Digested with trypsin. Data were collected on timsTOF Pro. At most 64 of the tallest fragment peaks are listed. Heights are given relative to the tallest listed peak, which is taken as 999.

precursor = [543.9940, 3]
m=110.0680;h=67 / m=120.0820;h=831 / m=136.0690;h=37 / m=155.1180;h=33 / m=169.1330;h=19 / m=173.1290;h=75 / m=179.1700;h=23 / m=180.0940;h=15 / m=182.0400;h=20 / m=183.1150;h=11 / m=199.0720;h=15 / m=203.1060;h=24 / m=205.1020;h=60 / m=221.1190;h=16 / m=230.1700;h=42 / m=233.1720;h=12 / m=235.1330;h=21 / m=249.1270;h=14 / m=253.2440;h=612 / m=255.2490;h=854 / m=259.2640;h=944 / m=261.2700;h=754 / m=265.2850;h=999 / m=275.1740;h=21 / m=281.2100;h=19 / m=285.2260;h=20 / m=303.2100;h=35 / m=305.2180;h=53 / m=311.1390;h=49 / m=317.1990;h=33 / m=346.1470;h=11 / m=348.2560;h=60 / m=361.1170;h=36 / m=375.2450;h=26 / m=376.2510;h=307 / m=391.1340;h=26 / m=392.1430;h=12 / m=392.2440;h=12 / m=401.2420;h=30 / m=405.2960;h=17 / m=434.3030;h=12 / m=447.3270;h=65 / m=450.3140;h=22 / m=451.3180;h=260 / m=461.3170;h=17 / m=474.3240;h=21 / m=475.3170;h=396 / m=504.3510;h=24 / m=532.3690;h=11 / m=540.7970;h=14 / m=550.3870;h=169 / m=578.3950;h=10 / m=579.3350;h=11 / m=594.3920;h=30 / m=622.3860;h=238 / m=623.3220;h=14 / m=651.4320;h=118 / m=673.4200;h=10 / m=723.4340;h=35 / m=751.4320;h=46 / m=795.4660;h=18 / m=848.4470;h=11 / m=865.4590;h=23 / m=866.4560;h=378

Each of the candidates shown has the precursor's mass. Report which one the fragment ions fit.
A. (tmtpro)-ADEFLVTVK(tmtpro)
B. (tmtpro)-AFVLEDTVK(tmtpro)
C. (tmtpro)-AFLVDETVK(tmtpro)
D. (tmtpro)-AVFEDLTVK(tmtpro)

Answer: D ((tmtpro)-AVFEDLTVK(tmtpro)). Matched b and y ions by option: 4 for A, 5 for B, 4 for C and 8 for D.

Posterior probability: 0.99
Peak assignments: y_1 +K(tmtpro) = 451.3180 | y_2 +V = 550.3870 | y_3 +T = 651.4320 | b_1 +(tmtpro)-A = 376.2510 | b_2 +V = 475.3170 | b_3 +F = 622.3860 | b_4 +E = 751.4320 | b_5 +D = 866.4560 | b_5-H2O = 848.4470 | a_1 = 348.2560 | a_2 = 447.3270 | a_3 = 594.3920 | a_4 = 723.4340 | int. FED = 392.1430 | imm(F) = 120.0820